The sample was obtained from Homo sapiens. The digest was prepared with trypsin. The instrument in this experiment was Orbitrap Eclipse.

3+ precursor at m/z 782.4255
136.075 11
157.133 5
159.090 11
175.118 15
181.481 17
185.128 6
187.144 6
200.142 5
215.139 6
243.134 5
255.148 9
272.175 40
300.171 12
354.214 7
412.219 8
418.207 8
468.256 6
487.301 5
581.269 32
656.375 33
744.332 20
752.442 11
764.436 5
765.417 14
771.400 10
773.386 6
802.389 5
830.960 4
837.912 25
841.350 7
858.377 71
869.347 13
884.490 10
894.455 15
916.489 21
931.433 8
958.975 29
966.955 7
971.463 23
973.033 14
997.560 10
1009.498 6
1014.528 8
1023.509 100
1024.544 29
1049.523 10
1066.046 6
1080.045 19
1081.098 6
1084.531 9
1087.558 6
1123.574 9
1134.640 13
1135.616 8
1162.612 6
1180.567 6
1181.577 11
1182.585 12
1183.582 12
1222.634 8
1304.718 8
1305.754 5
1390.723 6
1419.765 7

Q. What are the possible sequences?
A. WITLGNQLDGIHLLDPDVVAR (very high)

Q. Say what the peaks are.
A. 175.12: y1, 656.38: y6, 771.40: y7, 884.49: y8, 997.56: y9, 1134.64: y10, 1304.72: y12, 1419.77: y13, 830.96: y15²⁺, 916.49: y17²⁺, 973.03: y18²⁺, 300.17: b2, 1023.51: b9-H2O, 272.18: a2, 159.09: Imm-W

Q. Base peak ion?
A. m/z 1023.509: b9-H2O, the first 9 residues (WITLGNQLD), charge 1+ after loss of water.

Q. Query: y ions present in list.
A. y1, y6, y7, y8, y9, y10, y12, y13, y15, y17 and y18.

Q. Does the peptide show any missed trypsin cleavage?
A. None present.